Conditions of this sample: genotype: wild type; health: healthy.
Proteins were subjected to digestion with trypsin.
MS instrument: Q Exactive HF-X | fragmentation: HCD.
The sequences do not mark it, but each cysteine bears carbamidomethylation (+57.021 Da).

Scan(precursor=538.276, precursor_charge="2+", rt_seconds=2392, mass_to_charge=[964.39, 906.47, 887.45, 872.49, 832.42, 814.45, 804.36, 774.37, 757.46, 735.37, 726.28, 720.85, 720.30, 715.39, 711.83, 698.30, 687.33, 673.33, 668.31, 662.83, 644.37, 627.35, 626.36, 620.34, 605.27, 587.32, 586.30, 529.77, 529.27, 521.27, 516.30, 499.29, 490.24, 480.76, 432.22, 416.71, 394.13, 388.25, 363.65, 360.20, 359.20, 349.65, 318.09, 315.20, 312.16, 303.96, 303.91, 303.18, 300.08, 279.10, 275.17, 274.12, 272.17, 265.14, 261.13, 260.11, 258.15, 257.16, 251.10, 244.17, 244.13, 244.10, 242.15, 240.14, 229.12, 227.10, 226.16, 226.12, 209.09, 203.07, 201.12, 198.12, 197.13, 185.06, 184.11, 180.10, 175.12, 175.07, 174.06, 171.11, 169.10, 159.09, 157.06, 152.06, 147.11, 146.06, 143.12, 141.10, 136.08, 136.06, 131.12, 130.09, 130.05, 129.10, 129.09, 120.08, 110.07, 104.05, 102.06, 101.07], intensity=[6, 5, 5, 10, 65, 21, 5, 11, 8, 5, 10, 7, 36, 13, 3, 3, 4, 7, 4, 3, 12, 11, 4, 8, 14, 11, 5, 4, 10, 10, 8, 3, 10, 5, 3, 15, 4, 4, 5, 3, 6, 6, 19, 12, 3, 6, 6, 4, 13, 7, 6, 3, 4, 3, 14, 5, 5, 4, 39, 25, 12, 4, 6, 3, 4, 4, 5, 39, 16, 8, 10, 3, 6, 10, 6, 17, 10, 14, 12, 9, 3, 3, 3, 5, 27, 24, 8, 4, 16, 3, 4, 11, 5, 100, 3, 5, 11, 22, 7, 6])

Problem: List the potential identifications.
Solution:
* DKPDVSTWK [0.95]

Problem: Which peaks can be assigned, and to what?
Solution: y1-18 = 129.10 | y7 = 832.42 | b2-18 = 226.12 | y1 = 147.11 | y7^2+ = 416.71 | b2 = 244.13 | y1-17 = 130.09 | p-18^2+ = 529.27 | y4 = 521.27 | y5 = 620.34 | y8^2+ = 480.76 | y6 = 735.37 | b2-17 = 227.10 | p-17^2+ = 529.77 | immonium W = 159.09 | PDV internal = 312.16
Likely interfering peptide: DSDIQQLQK (2+), giving b2 = 203.07 | y2 = 275.17 | b3 = 318.09 | y3 = 388.25 | y5 = 644.37 | y6 = 757.46